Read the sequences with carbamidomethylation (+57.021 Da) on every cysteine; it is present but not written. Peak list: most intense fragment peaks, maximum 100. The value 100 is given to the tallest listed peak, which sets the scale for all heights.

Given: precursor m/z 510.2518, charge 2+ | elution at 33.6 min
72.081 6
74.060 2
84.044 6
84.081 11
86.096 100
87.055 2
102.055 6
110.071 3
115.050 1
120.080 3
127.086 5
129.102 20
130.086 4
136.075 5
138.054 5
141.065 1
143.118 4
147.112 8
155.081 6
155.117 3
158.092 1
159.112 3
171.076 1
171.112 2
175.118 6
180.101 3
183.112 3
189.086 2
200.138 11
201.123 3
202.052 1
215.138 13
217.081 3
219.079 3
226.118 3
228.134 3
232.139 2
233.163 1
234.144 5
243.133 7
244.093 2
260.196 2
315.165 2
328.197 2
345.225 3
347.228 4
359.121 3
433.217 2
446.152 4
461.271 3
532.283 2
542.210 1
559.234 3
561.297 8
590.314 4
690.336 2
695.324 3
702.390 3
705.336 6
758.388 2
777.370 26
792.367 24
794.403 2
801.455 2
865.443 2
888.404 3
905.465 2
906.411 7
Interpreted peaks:
* 84.044 = imm(E-H2O)
* 84.081 = imm(K-NH3)
* 86.096 = imm(L/I)
* 87.055 = a2
* 102.055 = imm(E)
* 115.050 = b2
* 129.102 = y1-H2O
* 130.086 = y1-NH3
* 143.118 = internal GI-CO
* 147.112 = y1
* 171.112 = internal GI
* 183.112 = internal IS-H2O
* 200.138 = a3
* 201.123 = internal IS
* 228.134 = b3
* 234.144 = y2
* 244.093 = internal EN
* 315.165 = b4
* 347.228 = y3
* 359.121 = internal DEN
* 446.152 = internal SDEN
* 461.271 = y4
* 559.234 = b6
* 590.314 = y5
* 705.336 = y6
* 792.367 = y7
Best candidate: GGISDENLSK, 99%
Mods: none
Formula: C41H70N12O18
Calculated monoisotopic mass: 1018.4931 Da
Precursor mass error: -4.0 ppm
Bond coverage: 8 of 9
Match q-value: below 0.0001
Protein match: STXBP1 (MEDL_10027, A0A8S3QEJ5)
Location: 165-174
Precursor neutral mass: 1018.489 Da
Residues the ladder does not order: none
Apparently also in the isolation window: AM[Oxidation]VGIVSGGGR, charge 2, m/z 510.27; its peaks: y1 175.118, b2 219.079, y2 232.139, y5 433.217, y6 532.283, y8 702.390, y9 801.455

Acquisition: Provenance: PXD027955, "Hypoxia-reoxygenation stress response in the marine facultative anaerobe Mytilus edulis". The analysed material came from Mytilus edulis. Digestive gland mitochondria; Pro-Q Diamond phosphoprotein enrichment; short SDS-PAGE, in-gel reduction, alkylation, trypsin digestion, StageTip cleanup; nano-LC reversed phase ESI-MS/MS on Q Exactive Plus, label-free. Sample conditions: material: digestive gland mitochondria; extract: phosphoprotein enrichment; treatment: hypoxia-reoxygenation (10 min anoxia, 15 min reoxygenation). Proteolysis: trypsin.